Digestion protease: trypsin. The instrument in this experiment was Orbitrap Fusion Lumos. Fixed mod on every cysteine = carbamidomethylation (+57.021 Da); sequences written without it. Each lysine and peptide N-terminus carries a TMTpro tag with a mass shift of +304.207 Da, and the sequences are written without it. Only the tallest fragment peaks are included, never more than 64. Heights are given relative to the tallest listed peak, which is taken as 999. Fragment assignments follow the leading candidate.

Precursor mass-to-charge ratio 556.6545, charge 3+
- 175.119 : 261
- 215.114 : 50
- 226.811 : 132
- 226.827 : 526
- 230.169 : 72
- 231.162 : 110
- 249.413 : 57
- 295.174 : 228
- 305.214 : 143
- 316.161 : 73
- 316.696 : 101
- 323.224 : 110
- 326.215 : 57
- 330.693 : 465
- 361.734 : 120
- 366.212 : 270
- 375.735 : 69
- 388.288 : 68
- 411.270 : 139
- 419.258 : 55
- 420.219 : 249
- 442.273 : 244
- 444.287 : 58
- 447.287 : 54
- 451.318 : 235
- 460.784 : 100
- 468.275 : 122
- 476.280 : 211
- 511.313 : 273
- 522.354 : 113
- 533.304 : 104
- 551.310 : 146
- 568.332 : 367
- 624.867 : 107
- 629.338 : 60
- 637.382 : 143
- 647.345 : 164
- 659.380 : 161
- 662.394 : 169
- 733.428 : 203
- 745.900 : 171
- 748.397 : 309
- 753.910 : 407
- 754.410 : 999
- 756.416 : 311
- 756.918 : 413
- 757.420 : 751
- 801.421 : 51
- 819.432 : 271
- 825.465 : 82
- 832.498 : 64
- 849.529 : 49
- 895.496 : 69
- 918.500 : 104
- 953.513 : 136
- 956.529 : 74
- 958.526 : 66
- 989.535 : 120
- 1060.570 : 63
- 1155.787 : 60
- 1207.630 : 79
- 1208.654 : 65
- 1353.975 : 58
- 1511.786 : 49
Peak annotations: 175.119 y(1) | 420.219 y(4) | 533.304 y(5) | 647.345 y(6) | 748.397 y(7) | 819.432 y(8) | 918.500 y(9) | 989.535 y(10) | 1060.570 y(11) | 1207.630 y(12) | 231.162 b(1)++ | 375.735 b(4)++ | 849.529 b(5) | 460.784 b(6)++ | 511.313 b(7)++ | 568.332 b(8)++ | 624.867 b(9)++ | 215.114 y(2)-NH3 | 316.161 y(3)-NH3 | 629.338 y(6)-H2O | 801.421 y(8)-H2O | 662.394 b(3)-NH3 | 733.428 b(4)-NH3 | 832.498 b(5)-NH3 | 659.380 b(10)-H2O++ | 305.214 cleaved tag
Potential peptides:
#1 RFAAVATNLSTGR (99%)
Modified residues: only the fixed ones | Calculated mass: 1666.9439 Da | Precursor mass error: -1.4 ppm | Matched intensity: 34% | Bonds covered: 10 of 12 | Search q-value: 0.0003 | Measured neutral mass: 1666.942 Da